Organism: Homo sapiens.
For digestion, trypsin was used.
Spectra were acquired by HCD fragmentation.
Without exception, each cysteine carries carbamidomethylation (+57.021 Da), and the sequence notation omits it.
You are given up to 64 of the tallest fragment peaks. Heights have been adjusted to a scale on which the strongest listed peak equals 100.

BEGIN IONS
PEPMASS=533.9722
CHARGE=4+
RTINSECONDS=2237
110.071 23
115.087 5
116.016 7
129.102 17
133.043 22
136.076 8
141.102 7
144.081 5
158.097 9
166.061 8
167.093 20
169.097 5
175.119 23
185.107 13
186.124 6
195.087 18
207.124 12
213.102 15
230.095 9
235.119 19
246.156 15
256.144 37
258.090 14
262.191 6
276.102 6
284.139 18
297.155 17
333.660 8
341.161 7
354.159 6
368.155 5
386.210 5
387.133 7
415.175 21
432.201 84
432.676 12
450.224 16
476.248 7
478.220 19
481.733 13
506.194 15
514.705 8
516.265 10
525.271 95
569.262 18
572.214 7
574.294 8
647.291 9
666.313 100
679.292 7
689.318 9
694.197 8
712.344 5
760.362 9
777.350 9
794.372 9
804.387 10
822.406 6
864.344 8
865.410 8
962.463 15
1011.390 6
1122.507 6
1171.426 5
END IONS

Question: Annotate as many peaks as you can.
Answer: 110.071: H immonium; 133.043: C(cam) immonium; 175.119: y1; 297.155: int. PAQ; 333.660: y5^2; 387.133: int. PCE; 415.175: y3-NH3; 432.201: y3; 478.220: int. WGHP; 481.733: y8^2; 506.194: b8^2; 569.262: y4; 666.313: y5; 777.350: y6-NH3; 794.372: y6; 865.410: y7; 962.463: y8; 1011.390: b8

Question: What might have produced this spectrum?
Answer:
1) (+42.01)-AWGHPCEMCPAQPHPCR	99%

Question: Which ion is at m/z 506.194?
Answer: The peak at m/z 506.194 is b8^2: the first 8 residues (AWGHPCEM), charge 2+.

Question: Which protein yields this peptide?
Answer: Fibrillin-1 (FBN1, P35555), residues 216 to 232.

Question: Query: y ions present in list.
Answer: y1, y3, y4, y5, y6, y7 and y8.

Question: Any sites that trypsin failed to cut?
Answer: No missed cleavages.